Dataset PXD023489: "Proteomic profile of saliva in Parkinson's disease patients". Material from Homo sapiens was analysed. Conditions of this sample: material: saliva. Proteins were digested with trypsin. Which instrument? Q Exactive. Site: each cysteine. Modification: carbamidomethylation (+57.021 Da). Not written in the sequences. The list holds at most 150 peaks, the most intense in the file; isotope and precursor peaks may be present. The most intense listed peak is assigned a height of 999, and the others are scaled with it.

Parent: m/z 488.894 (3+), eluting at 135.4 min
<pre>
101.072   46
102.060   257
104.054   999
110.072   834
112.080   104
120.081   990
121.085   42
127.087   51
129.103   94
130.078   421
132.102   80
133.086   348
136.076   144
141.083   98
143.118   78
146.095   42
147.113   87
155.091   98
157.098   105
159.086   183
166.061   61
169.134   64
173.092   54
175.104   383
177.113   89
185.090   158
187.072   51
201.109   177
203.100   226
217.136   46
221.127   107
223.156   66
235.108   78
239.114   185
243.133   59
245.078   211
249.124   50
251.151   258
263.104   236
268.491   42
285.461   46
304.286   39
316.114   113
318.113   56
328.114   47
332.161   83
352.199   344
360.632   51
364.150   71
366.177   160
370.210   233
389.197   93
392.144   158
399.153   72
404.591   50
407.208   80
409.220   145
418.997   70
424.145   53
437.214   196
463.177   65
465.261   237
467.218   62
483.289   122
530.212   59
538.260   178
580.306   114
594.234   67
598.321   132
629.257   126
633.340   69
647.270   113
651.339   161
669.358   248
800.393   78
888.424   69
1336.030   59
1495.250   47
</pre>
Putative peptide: TTFDEAMADLHTL
Confidence: 0.99
Alternatives: none
Calculated mass: 1463.6602 Da
Share of listed intensity explained: 62%
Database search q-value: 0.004
Protein match: 14-3-3 protein sigma (SFN, P31947)
Precursor neutral mass: 1463.660 Da
Stretches of unproven order: F3-E5, H11-T12
Fragment annotation: 104.054 [immonium M], 110.072 [immonium H], 120.081 [immonium F], 121.085 [immonium F iso1], 132.102 [y1], 175.104 [a2], 185.090 [b2-18], 187.072 [int. AD], 203.100 [b2], 221.127 [int. TF-28], 223.156 [int. LH-28], 235.108 [int. FD-28], 239.114 [int. HT], 245.078 [int. DE], 249.124 [int. TF], 251.151 [int. LH], 263.104 [int. FD], 316.114 [int. DEA], 318.113 [int. MAD], 332.161 [b3-18], 352.199 [y3-18], 364.150 [int. TFD], 366.177 [int. DLH], 370.210 [y3], 392.144 [int. FDE], 437.214 [int. ADLH], 483.289 [y4], 580.306 [y5-18], 594.234 [b5], 598.321 [y5], 647.270 [b6-18], 651.339 [y6-18], 669.358 [y6], 800.393 [y7]